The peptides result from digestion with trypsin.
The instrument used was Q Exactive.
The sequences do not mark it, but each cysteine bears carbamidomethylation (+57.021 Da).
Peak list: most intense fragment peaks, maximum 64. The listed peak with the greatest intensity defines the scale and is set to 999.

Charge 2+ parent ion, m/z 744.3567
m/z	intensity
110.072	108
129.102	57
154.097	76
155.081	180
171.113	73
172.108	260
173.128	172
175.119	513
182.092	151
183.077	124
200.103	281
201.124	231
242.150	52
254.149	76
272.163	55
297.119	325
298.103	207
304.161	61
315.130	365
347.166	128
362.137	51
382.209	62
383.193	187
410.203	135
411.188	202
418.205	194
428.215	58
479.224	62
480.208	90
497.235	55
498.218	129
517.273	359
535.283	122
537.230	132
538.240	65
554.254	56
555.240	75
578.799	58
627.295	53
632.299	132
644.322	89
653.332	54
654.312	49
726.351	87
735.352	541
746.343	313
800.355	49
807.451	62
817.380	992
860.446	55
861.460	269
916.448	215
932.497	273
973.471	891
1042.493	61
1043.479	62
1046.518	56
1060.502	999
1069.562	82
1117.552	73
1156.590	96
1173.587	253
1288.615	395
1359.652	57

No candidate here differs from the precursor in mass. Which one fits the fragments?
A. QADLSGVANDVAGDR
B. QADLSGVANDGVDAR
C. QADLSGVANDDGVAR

Selected: A, QADLSGVANDVAGDR. Per candidate, the matched b and y ions number 16 for A, 14 for B and 14 for C.

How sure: 0.99
Ion assignments: {"171.113": "internal VA", "172.108": "a2", "173.128": "internal LS-28", "175.119": "y1", "182.092": "b2-18", "183.077": "b2-17", "200.103": "b2", "201.124": "internal LS", "297.119": "b3-18", "298.103": "b3-17", "315.130": "b3", "347.166": "y3", "410.203": "b4-18", "411.188": "b4-17", "418.205": "y4", "428.215": "b4", "497.235": "b5-18", "498.218": "b5-17", "517.273": "y5", "554.254": "b6-18", "555.240": "b6-17", "632.299": "y6", "653.332": "b7-18", "654.312": "b7-17", "735.352": "precursor-18(2+)", "746.343": "y7", "800.355": "y8-17", "817.380": "y8", "916.448": "y9", "973.471": "y10", "1042.493": "y11-18", "1043.479": "y11-17", "1060.502": "y11", "1173.587": "y12", "1288.615": "y13", "1359.652": "y14"}